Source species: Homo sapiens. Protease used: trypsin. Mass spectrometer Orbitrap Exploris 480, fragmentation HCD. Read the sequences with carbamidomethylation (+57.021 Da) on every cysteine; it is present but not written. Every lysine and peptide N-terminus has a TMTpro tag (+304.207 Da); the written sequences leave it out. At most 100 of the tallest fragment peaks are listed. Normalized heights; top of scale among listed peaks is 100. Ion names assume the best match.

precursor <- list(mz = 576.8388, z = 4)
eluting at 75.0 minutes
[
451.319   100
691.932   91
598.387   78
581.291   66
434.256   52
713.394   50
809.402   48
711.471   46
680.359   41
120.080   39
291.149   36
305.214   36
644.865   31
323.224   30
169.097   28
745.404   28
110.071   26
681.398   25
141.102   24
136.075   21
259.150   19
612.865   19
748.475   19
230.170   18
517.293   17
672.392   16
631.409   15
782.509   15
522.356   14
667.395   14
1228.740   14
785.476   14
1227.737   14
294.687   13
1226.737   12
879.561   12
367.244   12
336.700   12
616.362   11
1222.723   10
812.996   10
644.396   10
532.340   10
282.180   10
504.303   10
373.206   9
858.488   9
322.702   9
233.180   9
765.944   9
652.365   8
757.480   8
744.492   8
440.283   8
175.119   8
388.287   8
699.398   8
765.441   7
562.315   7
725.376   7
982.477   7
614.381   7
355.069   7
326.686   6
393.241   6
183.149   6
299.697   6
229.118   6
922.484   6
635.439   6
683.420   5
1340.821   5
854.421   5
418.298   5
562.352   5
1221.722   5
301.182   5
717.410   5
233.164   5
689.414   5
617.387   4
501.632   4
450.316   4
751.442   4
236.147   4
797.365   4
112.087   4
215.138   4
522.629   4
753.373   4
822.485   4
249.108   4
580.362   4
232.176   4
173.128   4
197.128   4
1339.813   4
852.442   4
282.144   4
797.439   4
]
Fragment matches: 451.319 y1, 598.387 y2, 299.697 y2^2, 711.471 y3, 782.509 y4, 879.561 y5, 440.283 y5^2, 691.932 y9^2, 748.475 y10^2, 812.996 y11^2, 434.256 b1, 581.291 b2, 680.359 b3, 809.402 b4, 922.484 b5, 644.865 b8^2, 713.394 b9^2, 797.439 b11^2, 683.420 y9-17^2, 517.293 b2-64, 616.362 b3-64, 745.404 b4-64, 858.488 b5-64, 652.365 a3, 141.102 int PA-28, 169.097 int PA, 229.118 int VE, 282.180 int PAL, 367.244 int PLR, 504.303 int PLRH, 672.392 int PLRHPA, 110.071 imm H, 112.087 imm R-17, 120.080 imm F, 305.214 whole tag
Best match: EM[+15.9949]VELPLRHPALFK
Confidence in the match: 99%
Modified residues: oxidation on M2 | Chemical formula: C94[13C]14H176N22[15N]4O26S | Theoretical neutral mass: 2303.3321 Da | Error: -2.6 ppm | Explained intensity: 63% | Bond coverage: 11 of 13 | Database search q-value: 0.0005 | From protein: Transitional endoplasmic reticulum ATPase (VCP, P55072) | Position in protein: 218-231 | Organism: Homo sapiens | Stretches of unproven order: P6-R8